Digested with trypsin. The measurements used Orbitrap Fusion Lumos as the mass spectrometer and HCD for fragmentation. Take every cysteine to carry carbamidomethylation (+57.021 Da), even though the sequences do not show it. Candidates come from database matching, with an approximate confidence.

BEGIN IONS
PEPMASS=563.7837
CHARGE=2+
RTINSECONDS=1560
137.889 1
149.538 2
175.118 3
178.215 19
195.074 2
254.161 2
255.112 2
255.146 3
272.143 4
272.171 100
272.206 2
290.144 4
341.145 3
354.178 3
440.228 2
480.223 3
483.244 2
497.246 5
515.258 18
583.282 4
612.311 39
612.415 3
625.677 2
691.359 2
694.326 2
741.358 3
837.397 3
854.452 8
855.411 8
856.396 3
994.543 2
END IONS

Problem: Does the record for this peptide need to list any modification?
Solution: Yes; a diglycine remnant of ubiquitin on K4.

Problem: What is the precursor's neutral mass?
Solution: Multiplying (m/z − 1.00728) by 2 gives a neutral mass of 1125.553 Da.

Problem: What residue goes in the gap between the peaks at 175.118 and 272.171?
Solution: The gap comes to 97.053. The residue that fits is proline (P), residue mass 97.053.

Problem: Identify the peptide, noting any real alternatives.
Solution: GSQK[GG]PQDPR
Est. probability: 0.99
Other contenders: n/a

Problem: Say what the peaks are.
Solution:
y1 175.118
y2-H2O 254.161
b3-H2O 255.112
y2-NH3 255.146
y2 272.171
internal PQD 341.145
y7-NH3²⁺ 483.244
b4-H2O 497.246
b4 515.258
internal K[GG]PQD 583.282
b5 612.311
b7-H2O 837.397
y6 854.452
b7 855.411

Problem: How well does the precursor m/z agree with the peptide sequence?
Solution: Theory gives m/z 563.7836; the error is then +0.1 ppm.

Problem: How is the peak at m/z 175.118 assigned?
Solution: m/z 175.118, ion y1, the last residue (R), charge 1+.